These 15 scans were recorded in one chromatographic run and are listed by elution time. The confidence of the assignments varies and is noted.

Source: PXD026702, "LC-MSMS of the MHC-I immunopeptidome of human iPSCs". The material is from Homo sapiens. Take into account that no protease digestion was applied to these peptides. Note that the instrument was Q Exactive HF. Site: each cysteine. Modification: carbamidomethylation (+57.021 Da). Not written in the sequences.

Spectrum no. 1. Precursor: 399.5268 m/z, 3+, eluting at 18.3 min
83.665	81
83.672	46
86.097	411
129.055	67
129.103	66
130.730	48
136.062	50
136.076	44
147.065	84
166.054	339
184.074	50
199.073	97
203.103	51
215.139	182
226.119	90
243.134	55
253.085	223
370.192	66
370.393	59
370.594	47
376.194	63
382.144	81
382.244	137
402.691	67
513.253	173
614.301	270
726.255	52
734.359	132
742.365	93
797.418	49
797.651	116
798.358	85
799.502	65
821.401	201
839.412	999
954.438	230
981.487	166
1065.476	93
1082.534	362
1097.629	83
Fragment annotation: 376.194 is y3 +SNR, 513.253 is y4 +H, 614.301 is y5 +T, 742.365 is y6 +Q, 839.412 is y7 +P, 954.438 is y8 +D, 243.134 is b2 +LE, 821.401 is y7-18, 1065.476 is y9-18, 215.139 is a2, 226.119 is internal PQ, 86.097 is imm L/I
Peptide: LEDPQTHSNR
Certainty: 99%
Elemental formula: C48H77N17O19; Bonds covered: 6 of 9; Protein match: Heat shock protein HSP 90-beta (HSP90AB1, P08238); Species: Homo sapiens

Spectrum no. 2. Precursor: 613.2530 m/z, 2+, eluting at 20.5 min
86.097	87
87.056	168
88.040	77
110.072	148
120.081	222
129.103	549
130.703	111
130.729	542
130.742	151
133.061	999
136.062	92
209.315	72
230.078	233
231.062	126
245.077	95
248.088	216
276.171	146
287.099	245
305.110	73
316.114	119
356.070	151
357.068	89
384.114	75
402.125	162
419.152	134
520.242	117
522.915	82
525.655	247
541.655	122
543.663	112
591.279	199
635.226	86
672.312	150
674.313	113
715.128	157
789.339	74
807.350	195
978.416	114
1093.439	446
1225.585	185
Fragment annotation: 133.061 is y1 +N, 248.088 is y2 +D, 305.110 is y3 +G, 419.152 is y5 +GG, 635.226 is y7 +TD, 276.171 is b2 +FK, 520.242 is b4 +DE, 591.279 is b5 +A, 807.350 is b7 +TD, 978.416 is b10 +GGG, 1093.439 is b11 +D, 230.078 is y2-18, 231.062 is y2-17, 287.099 is y3-18, 402.125 is y5-17, 674.313 is b6-18, 789.339 is b7-18, 245.077 is internal DE, 316.114 is internal DEA, 87.056 is imm N, 88.040 is imm D, 120.081 is imm F
Peptide: FKDEATDGGGDN
Certainty: 99%
Elemental formula: C49H72N14O23; Bonds covered: 7 of 11; Protein match: Chromodomain-helicase-DNA-binding protein 4 (CHD4, Q14839); Species: Homo sapiens

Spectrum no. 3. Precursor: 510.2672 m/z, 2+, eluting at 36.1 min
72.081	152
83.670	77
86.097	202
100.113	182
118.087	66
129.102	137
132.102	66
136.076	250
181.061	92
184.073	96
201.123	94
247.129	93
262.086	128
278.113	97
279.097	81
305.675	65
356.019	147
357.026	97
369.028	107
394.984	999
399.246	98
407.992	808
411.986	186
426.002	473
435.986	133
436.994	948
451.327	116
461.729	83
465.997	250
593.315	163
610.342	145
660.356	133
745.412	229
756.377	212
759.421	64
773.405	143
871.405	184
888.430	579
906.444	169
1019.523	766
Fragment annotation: 132.102 is y1 +L, 247.129 is y2 +D, 399.246 is b3 +RKN, 610.342 is b5 +PN, 305.675 is b5^2+, 773.405 is b6 +Y, 888.430 is b7 +D, 593.315 is b5-17, 756.377 is b6-17, 871.405 is b7-17, 745.412 is a6, 1019.523 is precursor, 86.097 is imm L/I, 136.076 is imm Y
Peptide: RKNPNYDL
Certainty: 75%

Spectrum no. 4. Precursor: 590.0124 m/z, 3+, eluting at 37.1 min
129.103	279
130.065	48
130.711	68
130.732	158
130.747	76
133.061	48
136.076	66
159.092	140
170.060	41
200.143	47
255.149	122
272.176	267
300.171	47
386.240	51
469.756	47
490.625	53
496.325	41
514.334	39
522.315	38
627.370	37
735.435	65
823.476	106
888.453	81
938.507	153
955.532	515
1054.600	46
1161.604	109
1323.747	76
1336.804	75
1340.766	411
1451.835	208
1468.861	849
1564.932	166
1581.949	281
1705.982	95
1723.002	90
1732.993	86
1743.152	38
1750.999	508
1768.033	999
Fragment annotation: 133.061 is y1 +N, 955.532 is y8, 1054.600 is y9 +V, 627.370 is y11^2+ +AK, 1340.766 is y12 +S, 1468.861 is y13 +K, 1581.949 is y14 +L, 300.171 is b2 +WL, 1564.932 is b13, 938.507 is y8-17, 469.756 is y8-17^2+, 1323.747 is y12-17, 1451.835 is y13-17, 272.176 is a2, 1768.033 is precursor, 386.240 is internal SAKV, 159.092 is imm W
Peptide: WLKSAKVPERKLQAN
Certainty: 99%
Elemental formula: C80H134N24O21; Bonds covered: 8 of 14; Protein match: Nucleolar and coiled-body phosphoprotein 1 (NOLC1, Q14978); Species: Homo sapiens

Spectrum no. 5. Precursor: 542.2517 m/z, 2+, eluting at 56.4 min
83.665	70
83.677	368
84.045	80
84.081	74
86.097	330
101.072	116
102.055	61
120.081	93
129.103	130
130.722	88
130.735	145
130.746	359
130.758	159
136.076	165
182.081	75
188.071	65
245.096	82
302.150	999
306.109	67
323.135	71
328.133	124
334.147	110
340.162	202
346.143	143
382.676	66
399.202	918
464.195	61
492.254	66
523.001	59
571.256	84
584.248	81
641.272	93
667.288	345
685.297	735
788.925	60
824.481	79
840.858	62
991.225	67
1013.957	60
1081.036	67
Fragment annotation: 302.150 is y2 +PW, 399.202 is y3 +P, 340.162 is b3 +NPQ, 584.248 is b5 +PM[Oxidation], 685.297 is b6 +T, 323.135 is b3-17, 667.288 is b6-18, 245.096 is internal PM[Oxidation], 328.133 is internal PM[Oxidation]T-18, 346.143 is internal PM[Oxidation]T, 571.256 is internal PQPM[Oxidation]T, 84.045 is imm Q-17, 101.072 is imm Q
Peptide: NPQPM[Oxidation]TPPW
Certainty: 98%
Elemental formula: C49H70N12O14S; Bonds covered: 4 of 8; Protein match: PAT complex subunit Asterix (WDR83OS, Q9Y284); Species: Homo sapiens

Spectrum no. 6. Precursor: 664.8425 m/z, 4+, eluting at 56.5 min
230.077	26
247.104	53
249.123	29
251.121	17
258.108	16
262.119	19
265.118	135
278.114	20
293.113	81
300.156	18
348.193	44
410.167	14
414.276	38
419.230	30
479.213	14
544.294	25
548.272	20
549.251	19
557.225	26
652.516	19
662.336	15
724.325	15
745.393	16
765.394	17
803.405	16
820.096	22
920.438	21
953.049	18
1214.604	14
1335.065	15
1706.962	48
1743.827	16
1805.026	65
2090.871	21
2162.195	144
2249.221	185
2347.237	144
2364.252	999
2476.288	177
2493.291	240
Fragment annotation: 414.276 is y7^2+, 1805.026 is y15, 2162.195 is y19, 2249.221 is y20 +S, 2364.252 is y21 +D, 2493.291 is y22 +E, 293.113 is b2 +YE, 2347.237 is y21-17, 265.118 is a2
Peptide: YEDSSGNVVNKKTYEDLKRQGLL
Certainty: 90%
Elemental formula: C115H186N32O40; Bonds covered: 6 of 22; Protein match: Splicing factor 3A subunit 3 (SF3A3, Q12874); Species: Homo sapiens

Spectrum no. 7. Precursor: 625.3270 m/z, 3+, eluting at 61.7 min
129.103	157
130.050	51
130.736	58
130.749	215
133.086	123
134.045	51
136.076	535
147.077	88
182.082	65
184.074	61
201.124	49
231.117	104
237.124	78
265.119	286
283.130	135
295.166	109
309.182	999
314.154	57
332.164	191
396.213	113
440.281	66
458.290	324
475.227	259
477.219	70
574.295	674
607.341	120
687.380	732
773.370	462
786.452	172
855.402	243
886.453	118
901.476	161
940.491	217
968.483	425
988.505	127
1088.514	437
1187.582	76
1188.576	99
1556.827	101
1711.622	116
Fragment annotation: 134.045 is y1 +D, 475.227 is y4 +RQG, 574.295 is y5 +V, 687.380 is y6 +L, 786.452 is y7 +V, 901.476 is y8 +D, 988.505 is y9 +S, 773.370 is b7, 886.453 is b8 +L, 1088.514 is b10 +SD, 1187.582 is b11 +V, 1188.576 is b11 iso1
Peptide: KLEGTEDLSDVLVRQGD
Certainty: 90%
Elemental formula: C78H132N22O31; Bonds covered: 8 of 16; Protein match: Condensin complex subunit 2 (NCAPH, Q15003); Species: Homo sapiens

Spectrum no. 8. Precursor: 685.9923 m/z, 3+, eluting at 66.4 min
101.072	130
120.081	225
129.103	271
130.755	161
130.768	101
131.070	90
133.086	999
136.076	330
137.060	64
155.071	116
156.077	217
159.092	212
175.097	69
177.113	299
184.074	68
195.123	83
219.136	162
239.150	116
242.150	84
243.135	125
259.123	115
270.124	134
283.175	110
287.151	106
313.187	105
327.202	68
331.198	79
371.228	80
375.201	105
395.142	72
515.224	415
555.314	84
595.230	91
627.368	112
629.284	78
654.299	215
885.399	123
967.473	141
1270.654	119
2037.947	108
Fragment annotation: 156.077 is y1 +H, 654.299 is y5, 967.473 is y8 +GQK, 270.124 is y4-18^2+, 885.399 is b7-18, 101.072 is a1, 287.151 is a2, 120.081 is imm F, 159.092 is imm W
Peptide: QWQQGQFWGQKPWSQH
Certainty: 60%

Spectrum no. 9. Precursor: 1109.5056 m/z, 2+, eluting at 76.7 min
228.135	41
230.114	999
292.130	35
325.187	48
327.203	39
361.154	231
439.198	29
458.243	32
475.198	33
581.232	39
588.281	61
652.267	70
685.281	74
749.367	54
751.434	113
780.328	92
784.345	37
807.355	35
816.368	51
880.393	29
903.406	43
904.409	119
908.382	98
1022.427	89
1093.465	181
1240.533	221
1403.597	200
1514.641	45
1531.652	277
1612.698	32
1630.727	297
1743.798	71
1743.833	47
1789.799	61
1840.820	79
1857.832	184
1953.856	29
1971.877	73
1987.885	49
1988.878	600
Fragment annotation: 230.114 is y2 +PN, 361.154 is y3 +M, 475.198 is y4 +N, 588.281 is y5 +L, 581.232 is b5, 652.267 is b6 +A, 780.328 is b7 +Q, 908.382 is b8 +Q, 1022.427 is b9 +N, 1093.465 is b10 +A, 1240.533 is b11 +F, 1403.597 is b12 +Y, 1531.652 is b13 +Q, 1630.727 is b14 +V, 1743.798 is b15 +L, 1857.832 is b16 +N, 1988.878 is b17 +M, 1514.641 is b13-17, 1612.698 is b14-18, 807.355 is b14-17^2+, 1840.820 is b16-17, 1971.877 is b17-17, 880.393 is a8, 228.135 is internal QV, 292.130 is internal YQ, 327.203 is internal VLN, 439.198 is internal FYQ, 458.243 is internal VLNM
Peptide: AQHDEAQQNAFYQVLNMPN
Certainty: 99%
Elemental formula: C95H140N28O32S; Bonds covered: 13 of 18; Protein match: Immunoglobulin G-binding protein A (spa, P38507); Species: Staphylococcus aureus

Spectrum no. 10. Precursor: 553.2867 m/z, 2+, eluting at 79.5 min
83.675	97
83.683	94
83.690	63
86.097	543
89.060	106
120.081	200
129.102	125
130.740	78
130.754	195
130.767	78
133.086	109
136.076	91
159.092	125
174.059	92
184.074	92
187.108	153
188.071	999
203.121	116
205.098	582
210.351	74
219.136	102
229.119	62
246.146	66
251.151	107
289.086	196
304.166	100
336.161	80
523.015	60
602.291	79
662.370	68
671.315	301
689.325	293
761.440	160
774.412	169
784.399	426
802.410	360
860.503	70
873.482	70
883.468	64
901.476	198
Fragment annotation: 205.098 is y1 +W, 304.166 is y2 +V, 251.151 is b2 +HL, 602.291 is b5 +STY, 689.325 is b6 +S, 802.410 is b7 +L, 901.476 is b8 +V, 671.315 is b6-18, 336.161 is b6-18^2+, 784.399 is b7-18, 883.468 is b8-18, 774.412 is a7, 873.482 is a8, 86.097 is imm L/I, 136.076 is imm Y, 159.092 is imm W
Peptide: HLSTYSLVW
Certainty: 99%
Elemental formula: C53H76N12O14; Bonds covered: 5 of 8; Protein match: OX-2 membrane glycoprotein (CD200, P41217); Species: Homo sapiens

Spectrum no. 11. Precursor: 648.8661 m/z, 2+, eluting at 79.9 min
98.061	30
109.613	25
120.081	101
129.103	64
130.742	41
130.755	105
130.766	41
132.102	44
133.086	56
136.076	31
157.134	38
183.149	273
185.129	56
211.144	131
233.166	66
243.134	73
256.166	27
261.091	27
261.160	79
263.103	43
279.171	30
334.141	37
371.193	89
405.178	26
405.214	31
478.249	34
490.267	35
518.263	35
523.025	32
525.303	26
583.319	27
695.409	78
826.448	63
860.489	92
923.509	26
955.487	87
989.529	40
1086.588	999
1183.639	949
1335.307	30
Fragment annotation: 132.102 is y1 +I, 860.489 is y7, 989.529 is y8 +E, 1086.588 is y9 +P, 1183.639 is y10 +P, 211.144 is b2 +LP, 583.319 is b10^2+, 243.134 is y2-18, 371.193 is y3-18, 183.149 is a2, 261.091 is internal EM
Peptide: LPPEMVKLQEI
Certainty: 60%
Runners-up: LPPEGKLGIMEL, probability 30%
Different peptides fit this precursor.

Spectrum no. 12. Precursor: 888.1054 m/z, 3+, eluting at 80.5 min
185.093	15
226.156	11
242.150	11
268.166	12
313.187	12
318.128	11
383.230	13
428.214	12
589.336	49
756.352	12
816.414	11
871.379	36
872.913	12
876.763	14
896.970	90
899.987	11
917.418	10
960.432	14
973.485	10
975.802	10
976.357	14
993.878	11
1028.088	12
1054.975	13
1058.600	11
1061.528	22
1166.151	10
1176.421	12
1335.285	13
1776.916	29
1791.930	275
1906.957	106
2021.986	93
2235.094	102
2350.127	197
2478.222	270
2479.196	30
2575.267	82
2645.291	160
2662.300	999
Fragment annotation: 1791.930 is y16, 1906.957 is y17 +D, 2021.986 is y18 +D, 2235.094 is y20 +NV, 2350.127 is y21 +D, 2478.222 is y22 +K, 2575.267 is y23 +P, 185.093 is b2 +SP, 313.187 is b3 +K, 428.214 is b4 +D, 756.352 is b7 +NVD, 871.379 is b8 +D, 2479.196 is b23-18, 2662.300 is precursor, 226.156 is internal PK, 268.166 is internal GPL
Peptide: SPKDNVDDPTGNFRSGPLTGWRVF
Certainty: 90%
Elemental formula: C118H176N34O37; Bonds covered: 7 of 23; Protein match: Vesicular integral-membrane protein VIP36 (LMAN2, Q12907); Species: Homo sapiens

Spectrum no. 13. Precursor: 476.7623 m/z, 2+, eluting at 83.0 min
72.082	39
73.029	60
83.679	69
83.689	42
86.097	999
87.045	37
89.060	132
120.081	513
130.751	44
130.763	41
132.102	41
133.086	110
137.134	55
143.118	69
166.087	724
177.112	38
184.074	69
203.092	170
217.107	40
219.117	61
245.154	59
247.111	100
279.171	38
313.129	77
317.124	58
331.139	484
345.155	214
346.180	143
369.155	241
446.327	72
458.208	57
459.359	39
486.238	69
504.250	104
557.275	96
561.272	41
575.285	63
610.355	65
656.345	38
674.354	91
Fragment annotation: 166.087 is y1 +F, 279.171 is y2 +I, 247.111 is b2 +M[Oxidation]V, 346.180 is b3 +V, 504.250 is b5 +SA, 674.354 is b7 +IG, 486.238 is b5-18, 610.355 is b7-64, 656.345 is b7-18, 219.117 is a2, 72.082 is imm V, 86.097 is imm L/I, 120.081 is imm F
Peptide: M[Oxidation]VVSAIGIF
Certainty: 98%
Elemental formula: C44H73N9O12S; Bonds covered: 5 of 8; Protein match: Ribosome-binding protein 1 (RRBP1, Q9P2E9); Species: Homo sapiens

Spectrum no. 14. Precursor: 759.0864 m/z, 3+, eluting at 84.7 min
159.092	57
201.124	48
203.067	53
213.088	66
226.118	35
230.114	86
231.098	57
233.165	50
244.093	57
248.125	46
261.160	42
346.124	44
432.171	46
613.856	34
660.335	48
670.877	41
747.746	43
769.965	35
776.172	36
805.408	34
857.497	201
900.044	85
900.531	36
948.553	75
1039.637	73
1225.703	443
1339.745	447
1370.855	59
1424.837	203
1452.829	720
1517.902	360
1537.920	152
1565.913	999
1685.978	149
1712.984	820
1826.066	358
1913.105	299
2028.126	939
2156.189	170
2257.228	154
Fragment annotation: 248.125 is y2 +QT, 1039.637 is b9, 1225.703 is b11 +AD, 1339.745 is b12 +N, 1452.829 is b13 +I, 1565.913 is b14 +I, 1712.984 is b15 +F, 1826.066 is b16 +L, 1913.105 is b17 +S, 2028.126 is b18 +D, 2156.189 is b19 +Q, 230.114 is y2-18, 231.098 is y2-17, 346.124 is y3-17, 432.171 is y4-18, 805.408 is y7-18, 1424.837 is a13, 1537.920 is a14, 201.124 is internal LS, 203.067 is internal SD, 233.165 is internal IF-28, 244.093 is internal DQ, 261.160 is internal IF
Peptide: VRRQATTIIADNIIFLSDQT
Certainty: 99%
Elemental formula: C99H167N29O32; Bonds covered: 10 of 19; Protein match: Single-stranded DNA-binding protein, mitochondrial (SSBP1, Q04837); Species: Homo sapiens

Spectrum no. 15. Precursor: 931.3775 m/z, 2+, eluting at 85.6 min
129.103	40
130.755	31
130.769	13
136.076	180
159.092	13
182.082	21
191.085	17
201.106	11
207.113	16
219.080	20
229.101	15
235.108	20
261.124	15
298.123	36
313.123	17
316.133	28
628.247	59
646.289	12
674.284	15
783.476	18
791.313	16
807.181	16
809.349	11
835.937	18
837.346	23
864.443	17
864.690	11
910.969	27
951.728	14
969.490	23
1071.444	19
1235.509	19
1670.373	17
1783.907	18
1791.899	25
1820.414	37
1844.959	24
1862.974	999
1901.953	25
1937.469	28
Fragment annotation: 182.082 is y1 +Y, 313.123 is y2 +M, 628.247 is y5 +PMS, 791.313 is y6 +Y, 235.108 is b2 +YA, 1071.444 is b8, 207.113 is a2, 136.076 is imm Y
Peptide: YAYPYSYYYPMSMY
Certainty: 90%
Elemental formula: C92H112N14O24S2; Bonds covered: 5 of 13; Protein match: Leukocyte receptor cluster member 8 (LENG8, Q96PV6); Species: Homo sapiens